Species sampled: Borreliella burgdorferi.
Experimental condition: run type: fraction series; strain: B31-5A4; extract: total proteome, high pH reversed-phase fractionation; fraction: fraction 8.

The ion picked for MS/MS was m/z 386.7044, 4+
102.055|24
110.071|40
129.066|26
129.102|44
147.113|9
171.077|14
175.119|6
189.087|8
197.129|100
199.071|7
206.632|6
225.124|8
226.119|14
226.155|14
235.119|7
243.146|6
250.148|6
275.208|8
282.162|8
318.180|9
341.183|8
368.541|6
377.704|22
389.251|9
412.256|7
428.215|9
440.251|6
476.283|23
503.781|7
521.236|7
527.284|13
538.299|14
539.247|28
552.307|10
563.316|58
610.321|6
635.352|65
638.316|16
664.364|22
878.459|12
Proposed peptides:
1. [Glu->pyro-Glu]-EIESPKDVTSSNKK - confident
Theoretical neutral mass: 1542.7890 Da | Error: -0.3 ppm | Bonds covered: 10 of 13 | Observed mass: 1542.788 Da | Residues the ladder does not order: E1-I2, E3-S4, D7-V8
Assigned peaks: 102.055 (immonium E); 129.102 (y_1-H2O); 147.113 (y_1); 197.129 (a_2); 225.124 (b_2); 275.208 (y_2); 282.162 (y_5++); 341.183 (internal PKD); 368.541 (y_10+++); 389.251 (y_3); 428.215 (internal SPKD); 440.251 (internal PKDV); 476.283 (y_4); 503.781 (y_9++); 552.307 (y_10++); 563.316 (y_5); 664.364 (y_6); 878.459 (y_8)